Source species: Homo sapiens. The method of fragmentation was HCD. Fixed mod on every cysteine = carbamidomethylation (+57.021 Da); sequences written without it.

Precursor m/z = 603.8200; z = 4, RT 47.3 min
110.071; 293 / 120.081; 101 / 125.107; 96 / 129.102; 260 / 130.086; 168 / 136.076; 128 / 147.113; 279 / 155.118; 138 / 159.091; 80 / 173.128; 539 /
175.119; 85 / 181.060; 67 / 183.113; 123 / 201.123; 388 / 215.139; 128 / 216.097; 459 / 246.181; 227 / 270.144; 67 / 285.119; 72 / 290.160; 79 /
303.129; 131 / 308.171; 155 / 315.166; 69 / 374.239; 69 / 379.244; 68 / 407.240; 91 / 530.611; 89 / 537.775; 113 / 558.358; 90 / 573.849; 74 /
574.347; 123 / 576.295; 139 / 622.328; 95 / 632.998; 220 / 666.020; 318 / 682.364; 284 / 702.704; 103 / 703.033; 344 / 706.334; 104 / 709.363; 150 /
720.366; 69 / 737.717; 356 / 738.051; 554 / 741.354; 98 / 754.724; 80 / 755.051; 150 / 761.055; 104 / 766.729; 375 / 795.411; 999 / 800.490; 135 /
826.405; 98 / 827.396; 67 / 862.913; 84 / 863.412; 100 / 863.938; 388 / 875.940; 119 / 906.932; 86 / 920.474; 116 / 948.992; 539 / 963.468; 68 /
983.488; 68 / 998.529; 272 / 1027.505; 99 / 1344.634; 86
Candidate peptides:
1) LSSQVGLHPEYREDLEALQVK picked at isotope +1 - probable, 90%
Mods: none
Elemental formula: C106H171N29O35
Calculated mass: 2410.2492 Da
Share of listed intensity explained: 72%
Bond coverage: 13 of 20
Taxon: Homo sapiens
Neutral mass: 2411.251 Da (M+1 peak)
Stretches of unproven order: S3-Q4, P9-E10, Y11-D14, L15-E16, A17-L18
Labelled peaks: y1 = 147.11, y2 = 246.18, y3 = 374.24, y5 = 558.36, y7 = 800.49, y11^2+ = 682.36, y13^2+ = 795.41, y13^3+ = 530.61, y14^2+ = 863.94, y14^3+ = 576.30, y15^2+ = 920.47, y16^2+ = 948.99, y16^3+ = 633.00, y17^2+ = 998.53, y17^3+ = 666.02, y19^3+ = 737.72, y20^3+ = 766.73, b2 = 201.12, y1-H2O = 129.10, y1-NH3 = 130.09, b2-H2O = 183.11, b3-H2O = 270.14, a2 = 173.13, int SQ = 216.10, int SSQ-H2O = 285.12, int SSQ = 303.13, int GLH = 308.17, int SQV = 315.17, int VGLH = 407.24, imm(H) = 110.07, imm(Y) = 136.08, y19^3+ M+1 = 738.05